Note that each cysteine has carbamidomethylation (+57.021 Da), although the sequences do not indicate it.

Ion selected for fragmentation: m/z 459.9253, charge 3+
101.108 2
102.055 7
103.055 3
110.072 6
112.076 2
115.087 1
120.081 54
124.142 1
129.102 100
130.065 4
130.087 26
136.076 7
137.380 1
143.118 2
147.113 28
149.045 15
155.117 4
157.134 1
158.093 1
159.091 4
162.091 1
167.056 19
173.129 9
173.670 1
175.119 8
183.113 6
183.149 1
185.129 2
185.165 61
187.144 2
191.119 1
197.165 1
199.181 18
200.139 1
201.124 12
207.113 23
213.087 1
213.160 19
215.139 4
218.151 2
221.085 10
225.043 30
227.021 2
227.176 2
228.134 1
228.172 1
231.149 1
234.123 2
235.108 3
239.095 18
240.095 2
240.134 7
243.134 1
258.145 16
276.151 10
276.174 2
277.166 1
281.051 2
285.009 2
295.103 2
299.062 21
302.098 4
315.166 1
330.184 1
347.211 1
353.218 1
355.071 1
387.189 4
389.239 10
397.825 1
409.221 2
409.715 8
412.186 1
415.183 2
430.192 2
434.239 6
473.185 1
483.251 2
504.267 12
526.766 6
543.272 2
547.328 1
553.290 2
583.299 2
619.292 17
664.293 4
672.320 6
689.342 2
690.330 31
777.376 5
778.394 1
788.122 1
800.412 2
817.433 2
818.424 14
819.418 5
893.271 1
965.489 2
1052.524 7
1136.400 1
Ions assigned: 101.11 imm. K, 102.06 imm. E, 120.08 imm. F, 129.10 y1-H2O, 130.09 y1-NH3, 147.11 y1, 173.13 int. IS-CO, 183.11 int. IS-H2O, 185.17 a2, 199.18 int. LI-CO, 200.14 int. KA, 201.12 int. IS, 207.11 int. SF-CO, 213.16 b2, 215.14 int. IE-CO, 227.18 int. LI, 235.11 int. SF, 243.13 int. IE, 258.15 y2-H2O, 302.10 int. AN[Deamidated]D, 315.17 int. KAN[Deamidated], 389.24 y3, 409.72 y7 2+, 415.18 int. AN[Deamidated]DI, 430.19 int. KAN[Deamidated]D, 434.24 int. SFKA, 473.19 int. N[Deamidated]DIE, 483.25 y8 2+, 504.27 y4, 526.77 y9 2+, 619.29 y5, 672.32 y6-H2O, 690.33 y6, 800.41 y7-H2O, 818.42 y7, 965.49 y8, 1052.52 y9
Candidate: VLISFKAN[Deamidated]DIEK
Certainty: 99%
Modified residues: deamidation on N8
Error: -0.8 ppm
Bonds covered: 9 of 11
From protein: Actin-related protein 2/3 complex subunit 5 (ARPC5, O15511)
Species: Homo sapiens
Order taken from the database: V1-L2, I10-E11

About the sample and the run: Sample from Homo sapiens. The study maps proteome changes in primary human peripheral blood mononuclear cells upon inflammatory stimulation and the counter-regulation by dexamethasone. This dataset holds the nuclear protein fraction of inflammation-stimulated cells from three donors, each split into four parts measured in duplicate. Experimental condition: material: peripheral blood mononuclear cells; treatment: inflammatory stimulation; extract: nuclear proteins; method: Q Exactive LC-MS/MS. Protease: trypsin. Note that fragmentation was by HCD.